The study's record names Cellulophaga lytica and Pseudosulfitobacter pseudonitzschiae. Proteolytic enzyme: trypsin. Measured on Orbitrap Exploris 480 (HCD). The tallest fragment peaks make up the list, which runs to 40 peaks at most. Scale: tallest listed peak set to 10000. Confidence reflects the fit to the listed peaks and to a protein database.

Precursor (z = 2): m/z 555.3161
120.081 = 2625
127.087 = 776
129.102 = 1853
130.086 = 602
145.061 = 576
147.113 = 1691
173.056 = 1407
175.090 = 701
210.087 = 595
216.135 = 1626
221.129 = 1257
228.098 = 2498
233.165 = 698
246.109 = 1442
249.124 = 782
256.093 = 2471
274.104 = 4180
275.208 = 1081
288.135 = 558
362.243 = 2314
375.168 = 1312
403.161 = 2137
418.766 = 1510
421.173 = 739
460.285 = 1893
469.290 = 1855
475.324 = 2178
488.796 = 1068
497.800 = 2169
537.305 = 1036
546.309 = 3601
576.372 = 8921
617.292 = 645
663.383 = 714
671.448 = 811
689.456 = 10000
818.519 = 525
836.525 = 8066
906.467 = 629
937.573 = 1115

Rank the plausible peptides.
DGTFLTLSKK
Conf.: 99%

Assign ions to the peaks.
imm F (120.081) | y1-H2O (129.102) | y1-NH3 (130.086) | a2 (145.061) | y1 (147.113) | b2 (173.056) | internal SK (216.135) | internal TF-CO (221.129) | a3 (246.109) | internal TF (249.124) | b3-H2O (256.093) | b3 (274.104) | y2 (275.208) | y3 (362.243) | b4-H2O (403.161) | y7++ (418.766) | b4 (421.173) | y8-H2O++ (460.285) | y8++ (469.290) | y4 (475.324) | y9-H2O++ (488.796) | y9++ (497.800) | prec-H2O++ (546.309) | y5 (576.372) | b6-H2O (617.292) | y6-H2O (671.448) | y6 (689.456) | y7-H2O (818.519) | y7 (836.525) | y8 (937.573)

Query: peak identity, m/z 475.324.
The ion y4 accounts for m/z 475.324: the last 4 residues (LSKK), charge 1+.

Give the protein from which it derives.
Small ribosomal subunit protein uS2 (rpsB, F0RC28, Cellulophaga lytica), residues 124 to 133.

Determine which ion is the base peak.
m/z 689.456 represents y6, namely the last 6 residues (LTLSKK), charge 1+.

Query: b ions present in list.
b2, b3 and b4.